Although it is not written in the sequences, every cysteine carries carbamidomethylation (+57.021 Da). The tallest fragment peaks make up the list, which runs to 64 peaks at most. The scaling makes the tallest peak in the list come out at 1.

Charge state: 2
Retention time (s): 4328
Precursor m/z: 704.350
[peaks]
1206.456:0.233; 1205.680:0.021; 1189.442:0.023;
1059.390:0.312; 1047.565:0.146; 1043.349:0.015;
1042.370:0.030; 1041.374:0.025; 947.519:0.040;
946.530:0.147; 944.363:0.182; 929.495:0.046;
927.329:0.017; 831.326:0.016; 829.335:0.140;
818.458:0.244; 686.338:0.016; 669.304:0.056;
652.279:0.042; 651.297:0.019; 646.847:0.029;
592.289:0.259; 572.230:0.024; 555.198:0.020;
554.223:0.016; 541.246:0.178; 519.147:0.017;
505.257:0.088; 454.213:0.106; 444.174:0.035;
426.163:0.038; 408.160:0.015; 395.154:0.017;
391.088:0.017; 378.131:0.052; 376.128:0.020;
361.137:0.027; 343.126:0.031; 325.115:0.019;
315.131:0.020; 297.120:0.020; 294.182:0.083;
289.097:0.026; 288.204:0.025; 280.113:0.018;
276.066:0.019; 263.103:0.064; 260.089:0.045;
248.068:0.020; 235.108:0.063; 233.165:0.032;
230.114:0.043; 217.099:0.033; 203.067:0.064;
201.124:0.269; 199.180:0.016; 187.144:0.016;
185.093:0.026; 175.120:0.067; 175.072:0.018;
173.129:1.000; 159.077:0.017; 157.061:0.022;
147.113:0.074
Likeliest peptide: SDGTTQLLSGCLR
Reliability: high
Elemental formula: C56H98N18O22S | Intensity explained: 23% | Cleavages seen: 8 of 12 | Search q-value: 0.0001 | From protein: L-type lectin-like domain-containing protein (A0A8R2R1W2) | Order not shown by the fragments: S1-D2, T5-Q6, G10-C11
Peaks accounted for: 175.07 a2 | 175.12 y1 | 203.07 b2 | 260.09 b3 | 288.20 y2 | 343.13 b4-H2O | 361.14 b4 | 444.17 b5-H2O | 505.26 y4 | 572.23 b6-H2O | 592.29 y5 | 818.46 y7 | 929.50 y8-NH3 | 1047.57 y9
Probably mixed in: SLFDDCQSCFK (2+, m/z 703.79): 147.11 y1 | 201.12 b2 | 294.18 y2 | 454.21 y3 | 541.25 y4 | 669.30 y5 | 829.34 y6 | 944.36 y7 | 1059.39 y8 | 1206.46 y9

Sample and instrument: Organism: Bombyx mori. Conditions of this sample: material: whole animal; time: pupa, day 3 post-pupation; stage: pupa. Proteins were cut into peptides with trypsin. How were the spectra acquired? On Orbitrap Exploris 480, using HCD.